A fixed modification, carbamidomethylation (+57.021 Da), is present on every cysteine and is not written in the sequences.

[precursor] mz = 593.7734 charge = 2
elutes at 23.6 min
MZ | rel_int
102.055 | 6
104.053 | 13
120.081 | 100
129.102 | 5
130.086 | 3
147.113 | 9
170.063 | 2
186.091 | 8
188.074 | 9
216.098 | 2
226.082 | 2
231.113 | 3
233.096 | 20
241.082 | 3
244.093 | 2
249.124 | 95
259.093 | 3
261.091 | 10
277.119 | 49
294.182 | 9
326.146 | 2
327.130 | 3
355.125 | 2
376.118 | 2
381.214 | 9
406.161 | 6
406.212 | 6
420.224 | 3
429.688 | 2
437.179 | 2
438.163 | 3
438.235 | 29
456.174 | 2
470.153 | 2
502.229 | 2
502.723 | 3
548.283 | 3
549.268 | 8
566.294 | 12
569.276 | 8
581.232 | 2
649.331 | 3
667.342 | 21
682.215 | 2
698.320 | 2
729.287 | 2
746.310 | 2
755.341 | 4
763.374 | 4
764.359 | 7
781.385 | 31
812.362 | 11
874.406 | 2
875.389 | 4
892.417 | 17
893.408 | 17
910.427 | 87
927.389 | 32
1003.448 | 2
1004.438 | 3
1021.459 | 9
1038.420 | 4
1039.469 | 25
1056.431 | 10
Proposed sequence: FEENTQGSFK (99%)
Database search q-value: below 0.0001
Organism: Prevotella intermedia
Neutral mass: 1185.532 Da
Residues whose order the peaks leave open: none
Assignments:
147.113: y1+
294.182: y2+
381.214: y3+
438.235: y4+
566.294: y5+
667.342: y6+
781.385: y7+
910.427: y8+
1039.469: y9+
277.119: b2+
406.161: b3+
129.102: y1-H2O+
130.086: y1-NH3+
420.224: y4-H2O+
548.283: y5-H2O+
549.268: y5-NH3+
649.331: y6-H2O+
763.374: y7-H2O+
764.359: y7-NH3+
892.417: y8-H2O+
893.408: y8-NH3+
1021.459: y9-H2O+
249.124: a2+
216.098: NT internal
226.082: EN-H2O internal
241.082: EE-H2O internal
244.093: EN internal
259.093: EE internal
102.055: immonium E
120.081: immonium F
Likely co-fragmented peptide: MEDGGEYCVK [z=2] - b2+ 261.091, b3+ 376.118, y3+ 406.212, y4+ 569.276, y5+ 698.320, y6+ 755.341, y7+ 812.362, y8+ 927.389, y9+ 1056.431

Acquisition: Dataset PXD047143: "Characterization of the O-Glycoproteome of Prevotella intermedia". Sample from Prevotella intermedia ATCC 25611 = DSM 20706. Recorded for this sample: strain: ATCC 25611. Proteolysis was carried out with trypsin. The mass spectrometer used for acquisition was Orbitrap Fusion Lumos.